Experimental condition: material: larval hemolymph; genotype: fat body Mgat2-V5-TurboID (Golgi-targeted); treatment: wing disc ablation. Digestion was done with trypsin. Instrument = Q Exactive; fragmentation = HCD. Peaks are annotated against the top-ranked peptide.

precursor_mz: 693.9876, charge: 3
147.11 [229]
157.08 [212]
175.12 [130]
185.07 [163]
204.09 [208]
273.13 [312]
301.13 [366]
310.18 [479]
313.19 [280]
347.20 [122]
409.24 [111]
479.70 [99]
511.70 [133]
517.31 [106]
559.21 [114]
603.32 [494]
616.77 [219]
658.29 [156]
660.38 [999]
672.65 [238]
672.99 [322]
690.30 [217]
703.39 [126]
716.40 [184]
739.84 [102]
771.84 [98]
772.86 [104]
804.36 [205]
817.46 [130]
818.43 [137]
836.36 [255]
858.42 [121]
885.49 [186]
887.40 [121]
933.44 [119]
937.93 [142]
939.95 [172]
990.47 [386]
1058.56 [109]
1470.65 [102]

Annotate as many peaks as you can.
| m/z | ion |
|---|---|
| 310.18 | y(2) |
| 301.13 | b(2) |
| 672.99 | p-CH4SO+++ M+1 |
| 273.13 | a(2) |
| 836.36 | b(13)++ |
| 672.65 | p-CH4SO+++ |
| 147.11 | y(1) |
| 616.77 | b(10)++ |
| 690.30 | b(11)++ |
| 511.70 | b(8)++ |
| 409.24 | y(3) |
| 1058.56 | y(8) |
| 771.84 | b(12)++ |

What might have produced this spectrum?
{"HYDTSM[+15.9949]RDPIFYEVYK": "99%"}

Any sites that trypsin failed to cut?
Missed cleavage count: 1; located after R7.

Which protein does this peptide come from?
Larval serum protein 2 (Lsp2, Q24388), residues 399 to 414.

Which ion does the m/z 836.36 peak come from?
m/z 836.36 is b(13)++: the first 13 residues (HYDTSMRDPIFYE), charge 2+.

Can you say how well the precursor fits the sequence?
Error in ppm: +0.1 (calculated m/z 693.9875).